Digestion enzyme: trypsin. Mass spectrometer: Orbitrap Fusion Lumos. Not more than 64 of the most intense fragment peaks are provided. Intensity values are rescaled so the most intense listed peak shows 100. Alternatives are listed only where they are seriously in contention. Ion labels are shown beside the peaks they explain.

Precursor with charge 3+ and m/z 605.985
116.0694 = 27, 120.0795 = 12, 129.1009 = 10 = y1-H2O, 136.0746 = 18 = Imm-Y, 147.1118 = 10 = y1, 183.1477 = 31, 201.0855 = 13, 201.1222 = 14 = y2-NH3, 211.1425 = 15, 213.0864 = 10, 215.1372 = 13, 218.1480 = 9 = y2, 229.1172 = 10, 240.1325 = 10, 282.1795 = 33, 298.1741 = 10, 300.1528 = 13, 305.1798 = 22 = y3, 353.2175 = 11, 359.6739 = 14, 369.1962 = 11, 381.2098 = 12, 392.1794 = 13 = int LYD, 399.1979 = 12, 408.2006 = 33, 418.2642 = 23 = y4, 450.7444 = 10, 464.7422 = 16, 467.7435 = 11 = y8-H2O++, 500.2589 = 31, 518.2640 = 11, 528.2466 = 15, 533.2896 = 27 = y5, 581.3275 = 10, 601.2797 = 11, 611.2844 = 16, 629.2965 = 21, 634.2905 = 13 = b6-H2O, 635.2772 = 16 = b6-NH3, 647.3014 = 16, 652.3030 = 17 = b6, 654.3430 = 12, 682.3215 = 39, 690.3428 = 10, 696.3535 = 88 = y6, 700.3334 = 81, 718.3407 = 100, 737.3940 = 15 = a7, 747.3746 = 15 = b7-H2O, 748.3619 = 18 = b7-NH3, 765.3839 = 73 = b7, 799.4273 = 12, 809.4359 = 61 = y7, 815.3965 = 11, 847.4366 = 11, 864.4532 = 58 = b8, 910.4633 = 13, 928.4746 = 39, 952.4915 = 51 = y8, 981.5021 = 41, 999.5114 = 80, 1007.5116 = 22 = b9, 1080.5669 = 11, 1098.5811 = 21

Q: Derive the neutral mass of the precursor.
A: Subtract 1.00728 from the m/z and multiply the result by 3: 1814.933 Da.

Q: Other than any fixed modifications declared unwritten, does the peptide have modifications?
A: Yes. Mods: methylation on E9.

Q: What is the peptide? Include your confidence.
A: QLHESGLVE[Methyl]LYDLSAK
Confidence: strong, 90%

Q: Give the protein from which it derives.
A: A-type ATP synthase subunit I (HNP85_000746, A0A8T4CL03), residues 24 to 39; the same sequence is also encoded elsewhere (other genes: 8).

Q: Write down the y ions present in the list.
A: y1, y2, y3, y4, y5, y6, y7 and y8.

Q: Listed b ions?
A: b6, b7, b8 and b9.